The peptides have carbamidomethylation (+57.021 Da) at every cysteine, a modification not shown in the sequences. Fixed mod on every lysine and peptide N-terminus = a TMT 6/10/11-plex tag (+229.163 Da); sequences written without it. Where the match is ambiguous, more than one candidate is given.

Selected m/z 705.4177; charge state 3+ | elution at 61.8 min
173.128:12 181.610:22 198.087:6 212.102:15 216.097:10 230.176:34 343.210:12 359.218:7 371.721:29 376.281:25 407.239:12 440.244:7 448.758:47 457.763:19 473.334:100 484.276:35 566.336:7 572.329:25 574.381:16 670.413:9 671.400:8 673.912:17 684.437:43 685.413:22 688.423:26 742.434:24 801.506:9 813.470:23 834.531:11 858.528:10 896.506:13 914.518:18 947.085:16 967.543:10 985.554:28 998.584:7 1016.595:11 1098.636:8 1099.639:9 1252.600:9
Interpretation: EVNLGATAIGTGLNTPK [very strong, 99%]
Modifications: only the fixed ones; Calculated monoisotopic mass: 2113.2149 Da; Precursor error: +7.8 ppm; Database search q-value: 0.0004; Source protein: Aspartate ammonia-lyase (aspA, Q8XDS0); Taxon: Escherichia coli; Precursor neutral mass: 2113.231 Da
Fragment ions:
y1 376.281
y2 473.334
y3 574.381
y4 688.423
y5 801.506
y6 858.528
y8 1016.595
b1 359.218
b3 572.329
b4 685.413
b5 742.434
b6 813.470
b7 914.518
b8 985.554
b9 1098.636
y4-18 670.413
y4-17 671.400
y8-18 998.584
b7-18 896.506
b8-18 967.543
internal NT-18 198.087
internal NT 216.097
b9 M+1 1099.639

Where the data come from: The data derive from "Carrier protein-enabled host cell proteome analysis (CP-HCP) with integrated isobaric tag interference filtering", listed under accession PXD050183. Species: Escherichia coli. Recorded for this sample: strain: DH5-alpha; material: cell lysate digest; medium: LB broth. Proteins were proteolysed with trypsin. MS/MS on Orbitrap Fusion, fragmentation by HCD.